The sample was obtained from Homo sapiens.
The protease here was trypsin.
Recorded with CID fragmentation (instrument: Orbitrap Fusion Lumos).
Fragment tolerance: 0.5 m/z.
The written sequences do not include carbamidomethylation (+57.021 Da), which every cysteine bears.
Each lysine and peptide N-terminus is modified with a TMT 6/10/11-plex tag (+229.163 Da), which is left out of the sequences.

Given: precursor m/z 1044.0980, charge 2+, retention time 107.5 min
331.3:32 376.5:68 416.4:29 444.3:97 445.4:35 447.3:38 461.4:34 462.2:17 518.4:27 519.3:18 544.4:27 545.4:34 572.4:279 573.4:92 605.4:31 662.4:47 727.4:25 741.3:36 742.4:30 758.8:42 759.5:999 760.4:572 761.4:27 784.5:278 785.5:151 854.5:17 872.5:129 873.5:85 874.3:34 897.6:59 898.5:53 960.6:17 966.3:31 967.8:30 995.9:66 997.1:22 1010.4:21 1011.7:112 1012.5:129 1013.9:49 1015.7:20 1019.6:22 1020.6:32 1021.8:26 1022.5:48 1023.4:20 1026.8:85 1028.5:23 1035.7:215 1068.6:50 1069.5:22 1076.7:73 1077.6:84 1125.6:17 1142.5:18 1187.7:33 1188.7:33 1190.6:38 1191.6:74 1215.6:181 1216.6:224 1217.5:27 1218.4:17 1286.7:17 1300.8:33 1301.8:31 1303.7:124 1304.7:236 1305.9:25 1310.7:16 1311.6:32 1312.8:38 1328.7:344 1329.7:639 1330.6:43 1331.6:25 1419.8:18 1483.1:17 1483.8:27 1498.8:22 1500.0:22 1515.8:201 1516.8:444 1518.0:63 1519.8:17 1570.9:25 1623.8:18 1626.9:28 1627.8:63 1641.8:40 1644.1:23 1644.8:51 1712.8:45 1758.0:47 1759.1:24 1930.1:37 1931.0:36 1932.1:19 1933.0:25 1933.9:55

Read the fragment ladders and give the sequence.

Since the precursor at m/z 1044.0980 has charge 2+, its neutral mass is 2086.181 Da.

y fragments, read from the C-terminus, starting with one water and one proton (19.018):
y2 447.3: +428.3 = a gap (could be A + K(+229.16), in either order)
y3 518.4: +71.1 = A
y4 605.4: +87.0 = S
y5 662.4: +57.0 = G
y6 759.5: +97.1 = P
y7 872.5: +113.0 = L/I
y8 1019.6: +147.1 = F
y9 1076.7: +57.1 = G
y10 1190.6: +113.9 = N
y11 1303.7: +113.1 = L/I
y13 1515.8: +212.1 = a gap (could be D + P, or L/I + V, in either order)
Final y -> MH+: 571.4 = a gap (could be R + W, after taking off the terminal +229.16, in either order)

The b-ion series, read from the N-terminus, with a start of 1.007 (one proton):
b1 331.3: +330.3 = T with the terminal +229.16
b2 444.3: +113.0 = L/I
b3 572.4: +128.1 = Q
b5 784.5: +212.1 = a gap (could be D + P, or L/I + V, in either order)
b6 897.6: +113.1 = L/I
b7 1011.7: +114.1 = N
b8 1068.6: +56.9 = G
b9 1215.6: +147.0 = F
b10 1328.7: +113.1 = L/I

What the steps support is TLQ[212.1]LNGFLPGSA[428.3]; they leave the rest open. L stands for leucine or isoleucine, which have the same mass.

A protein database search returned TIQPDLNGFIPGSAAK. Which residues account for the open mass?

PD weighs 212.080, for the gap of 212.1.
AK(+229.16) weighs 428.295, for the gap of 428.3.
The peptide's calculated mass is 2086.183 Da.

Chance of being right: 0.99
Ion assignments: 447.3 (y2), 518.4 (y3), 605.4 (y4), 662.4 (y5), 759.5 (y6), 872.5 (y7), 1019.6 (y8), 1076.7 (y9), 1190.6 (y10), 1303.7 (y11), 1515.8 (y13), 331.3 (b1), 444.3 (b2), 572.4 (b3), 784.5 (b5), 897.6 (b6), 1011.7 (b7), 1068.6 (b8), 1215.6 (b9), 1328.7 (b10), 854.5 (y7-H2O), 1286.7 (y11-NH3), 1498.8 (y13-NH3), 1626.9 (y14-NH3), 1310.7 (b10-H2O), 1311.6 (b10-NH3), 1623.8 (b14-NH3), 416.4 (a2), 544.4 (a3), 1187.7 (a9), 1300.8 (a10), 445.4 (b2 iso1), 573.4 (b3 iso1), 760.4 (y6 iso1), 785.5 (b5 iso1), 873.5 (y7 iso1), 1069.5 (b8 iso1)